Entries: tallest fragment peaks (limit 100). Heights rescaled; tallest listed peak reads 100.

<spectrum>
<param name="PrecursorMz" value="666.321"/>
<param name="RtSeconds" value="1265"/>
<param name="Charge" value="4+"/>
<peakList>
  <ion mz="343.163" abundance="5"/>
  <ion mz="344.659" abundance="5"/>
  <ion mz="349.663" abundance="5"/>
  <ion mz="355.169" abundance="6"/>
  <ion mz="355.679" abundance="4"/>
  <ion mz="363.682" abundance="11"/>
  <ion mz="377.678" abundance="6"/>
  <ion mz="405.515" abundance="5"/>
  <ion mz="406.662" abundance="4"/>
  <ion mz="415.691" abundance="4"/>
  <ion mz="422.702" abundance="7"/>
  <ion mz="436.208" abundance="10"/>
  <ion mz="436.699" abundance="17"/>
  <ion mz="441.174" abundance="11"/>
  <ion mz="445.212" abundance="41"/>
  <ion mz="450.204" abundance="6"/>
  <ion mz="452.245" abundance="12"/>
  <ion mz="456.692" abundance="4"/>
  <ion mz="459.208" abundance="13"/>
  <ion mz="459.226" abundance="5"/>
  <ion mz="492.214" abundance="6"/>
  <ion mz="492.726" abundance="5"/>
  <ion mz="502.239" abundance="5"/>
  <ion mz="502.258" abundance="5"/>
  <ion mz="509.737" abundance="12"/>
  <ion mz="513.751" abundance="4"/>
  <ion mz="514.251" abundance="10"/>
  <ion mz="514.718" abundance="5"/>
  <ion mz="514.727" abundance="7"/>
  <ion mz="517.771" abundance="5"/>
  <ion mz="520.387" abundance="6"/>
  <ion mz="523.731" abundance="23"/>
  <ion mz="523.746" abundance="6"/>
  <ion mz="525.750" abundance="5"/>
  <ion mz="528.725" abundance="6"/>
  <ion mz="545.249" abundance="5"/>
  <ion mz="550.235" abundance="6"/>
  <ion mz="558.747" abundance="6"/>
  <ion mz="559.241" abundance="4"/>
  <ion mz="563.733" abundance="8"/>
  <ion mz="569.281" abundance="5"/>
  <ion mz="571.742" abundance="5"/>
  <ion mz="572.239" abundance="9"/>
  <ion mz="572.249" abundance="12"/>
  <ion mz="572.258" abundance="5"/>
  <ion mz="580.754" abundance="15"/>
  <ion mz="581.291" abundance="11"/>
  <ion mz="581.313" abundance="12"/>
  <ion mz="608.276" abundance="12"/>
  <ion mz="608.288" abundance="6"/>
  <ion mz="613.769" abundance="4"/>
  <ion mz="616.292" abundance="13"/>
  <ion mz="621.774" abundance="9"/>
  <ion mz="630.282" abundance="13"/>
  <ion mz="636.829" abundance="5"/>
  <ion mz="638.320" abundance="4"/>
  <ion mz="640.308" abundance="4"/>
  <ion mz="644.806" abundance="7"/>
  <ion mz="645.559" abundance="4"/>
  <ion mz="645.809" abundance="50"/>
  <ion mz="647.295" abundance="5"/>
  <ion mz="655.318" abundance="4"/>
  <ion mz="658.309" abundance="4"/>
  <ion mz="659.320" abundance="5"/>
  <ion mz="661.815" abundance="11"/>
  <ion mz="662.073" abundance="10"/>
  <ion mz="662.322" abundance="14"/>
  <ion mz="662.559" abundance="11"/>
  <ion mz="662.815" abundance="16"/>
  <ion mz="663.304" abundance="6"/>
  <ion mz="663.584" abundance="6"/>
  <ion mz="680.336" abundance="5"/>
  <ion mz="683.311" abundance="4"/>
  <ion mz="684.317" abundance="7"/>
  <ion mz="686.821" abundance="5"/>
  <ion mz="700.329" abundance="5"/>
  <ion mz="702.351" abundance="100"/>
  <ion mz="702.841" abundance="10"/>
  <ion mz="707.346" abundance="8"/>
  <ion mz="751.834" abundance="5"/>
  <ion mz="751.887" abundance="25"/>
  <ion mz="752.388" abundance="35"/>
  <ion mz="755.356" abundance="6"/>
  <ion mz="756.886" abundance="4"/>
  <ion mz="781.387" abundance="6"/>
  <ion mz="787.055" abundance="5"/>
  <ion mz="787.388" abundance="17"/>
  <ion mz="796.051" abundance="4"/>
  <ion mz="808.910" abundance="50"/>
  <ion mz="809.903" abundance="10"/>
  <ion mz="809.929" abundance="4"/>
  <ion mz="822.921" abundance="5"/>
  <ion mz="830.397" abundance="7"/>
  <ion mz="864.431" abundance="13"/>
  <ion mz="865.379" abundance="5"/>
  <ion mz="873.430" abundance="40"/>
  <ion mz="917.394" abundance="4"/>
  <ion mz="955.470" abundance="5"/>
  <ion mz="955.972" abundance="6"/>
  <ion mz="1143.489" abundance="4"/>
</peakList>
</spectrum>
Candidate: SSEHKNAYENVLEEEGRVRSTPM (near certain)
Modified residues: none
Molecular formula: C110H176N34O41S
Intensity explained: 48%
Bond coverage: 12 of 22
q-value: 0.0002
Protein match: PDZK1-interacting protein 1 (Pdzk1ip1, Q9CQH0)
Protein positions: 92-114
Organism: Mus musculus
Neutral mass: 2661.255 Da
Explained peaks: y12++ at 702.35 | y11++ at 645.81 | y14++ at 808.91 | y15++ at 873.43 | y13++ iso1 at 752.39 | y13++ at 751.89 | b9++ at 523.73 | b10++ at 580.75 | y15-H2O++ at 864.43 | b8++ at 459.21 | b11++ at 630.28 | y8++ at 452.25 | y10++ at 581.29 | precursor-H2O++++ at 661.82 | b4+ at 441.17 | b11-NH3++ at 621.77 | b10-NH3++ at 572.24 | b9-H2O++ at 514.73 | b7++ at 377.68 | b8-H2O++ at 450.20 | b10-H2O++ at 571.74 | internal-ENV at 343.16 | y20+++ at 787.06 | b12++ at 686.82 | b6+ at 683.31 | a6+ at 655.32 | b17+++ at 658.31

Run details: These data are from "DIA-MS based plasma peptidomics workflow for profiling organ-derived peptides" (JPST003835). The sample was sourced from Mus musculus. Recorded for this sample: material: kidney; extract: endogenous peptide extract. The samples were not digested with a protease. Spectra were acquired on timsTOF HT.